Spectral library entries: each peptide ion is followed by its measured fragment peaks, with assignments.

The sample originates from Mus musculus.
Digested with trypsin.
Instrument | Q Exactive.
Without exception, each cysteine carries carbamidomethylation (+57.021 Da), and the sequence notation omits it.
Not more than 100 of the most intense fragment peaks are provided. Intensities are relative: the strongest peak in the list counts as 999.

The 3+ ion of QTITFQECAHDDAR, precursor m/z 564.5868
140.071, 78
141.103, 49
152.006, 48
169.098, 98
175.119, 91 <y1>
184.108, 209
185.093, 54
187.145, 68
195.077, 61
212.104, 202 <b2-H2O>
221.129, 323
230.114, 73 <b2>
246.156, 999 <y2>
272.172, 94
297.192, 62
361.184, 80 <y3>
422.672, 79 <y7++>
426.234, 69 <b4-H2O>
476.211, 251 <y4>
478.189, 88 <y8-H2O++>
479.261, 101
494.235, 74
542.712, 324 <y9-NH3++>
613.269, 266 <y5>
647.354, 103
684.304, 120 <y6>
844.336, 264 <y7>
973.379, 275 <y8>
Conf.: 0.99